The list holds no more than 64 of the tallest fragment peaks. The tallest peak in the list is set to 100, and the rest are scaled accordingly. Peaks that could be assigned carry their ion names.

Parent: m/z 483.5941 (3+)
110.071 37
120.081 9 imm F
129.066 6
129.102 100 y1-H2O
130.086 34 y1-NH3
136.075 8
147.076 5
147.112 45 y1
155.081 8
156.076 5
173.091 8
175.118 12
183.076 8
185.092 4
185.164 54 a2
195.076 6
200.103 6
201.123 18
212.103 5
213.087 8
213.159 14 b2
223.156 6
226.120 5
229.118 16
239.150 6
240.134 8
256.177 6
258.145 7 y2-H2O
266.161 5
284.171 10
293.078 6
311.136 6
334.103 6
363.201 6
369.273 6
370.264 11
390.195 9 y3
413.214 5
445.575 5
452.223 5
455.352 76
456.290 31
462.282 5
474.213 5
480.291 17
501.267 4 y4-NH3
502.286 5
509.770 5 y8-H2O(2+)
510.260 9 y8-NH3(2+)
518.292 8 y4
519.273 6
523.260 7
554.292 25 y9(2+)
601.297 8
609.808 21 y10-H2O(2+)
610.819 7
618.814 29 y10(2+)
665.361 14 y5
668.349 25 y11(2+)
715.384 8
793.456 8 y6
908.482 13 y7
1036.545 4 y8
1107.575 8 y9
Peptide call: IVEAQDKFKNEK
Reliability: almost certain
Close rivals: none close
Molecular formula: C64H105N17O21
Precursor error: -4.6 ppm
Bonds covered: 10 of 11
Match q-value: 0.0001
Neutral mass: 1447.760 Da

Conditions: Proteins were cut into peptides with trypsin. Fragmentation by HCD; spectra measured on Orbitrap Exploris 480.